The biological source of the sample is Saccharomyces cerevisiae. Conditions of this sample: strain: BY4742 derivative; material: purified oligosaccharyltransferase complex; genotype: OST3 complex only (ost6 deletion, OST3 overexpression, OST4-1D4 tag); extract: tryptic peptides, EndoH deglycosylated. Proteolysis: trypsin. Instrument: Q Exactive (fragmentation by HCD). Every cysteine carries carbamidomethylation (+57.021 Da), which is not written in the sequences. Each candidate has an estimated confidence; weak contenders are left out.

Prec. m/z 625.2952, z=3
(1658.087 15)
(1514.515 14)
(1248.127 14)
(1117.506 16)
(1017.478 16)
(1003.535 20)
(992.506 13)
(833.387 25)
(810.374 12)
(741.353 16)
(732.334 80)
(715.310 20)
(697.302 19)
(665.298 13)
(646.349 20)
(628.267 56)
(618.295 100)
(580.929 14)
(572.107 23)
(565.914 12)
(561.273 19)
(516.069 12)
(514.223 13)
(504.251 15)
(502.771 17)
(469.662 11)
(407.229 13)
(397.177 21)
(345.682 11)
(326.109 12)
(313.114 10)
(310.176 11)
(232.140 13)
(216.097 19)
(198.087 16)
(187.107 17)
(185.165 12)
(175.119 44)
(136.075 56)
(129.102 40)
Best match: TPSNNNISVNTNGGSNAGR
Match confidence: 99%
Modified residues: none; Formula: C72H120N28O31; Theoretical neutral mass: 1872.8674 Da; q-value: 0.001; Protein match: Putative RNA-binding protein involved in heterochromatin assembly (NRP1, P32770); Protein positions: 632-650; Species: Saccharomyces cerevisiae; Measured neutral mass: 1872.864 Da
Explained peaks: 175.119 y1 | 232.140 y2 | 504.251 y5 | 561.273 y6 | 618.295 y7 | 732.334 y8 | 833.387 y9 | 514.223 b5 | 628.267 b6 | 741.353 b7 | 715.310 y8-17 | 810.374 b8-18 | 187.107 int(SV) | 198.087 int(NT-18) | 216.097 int(NT)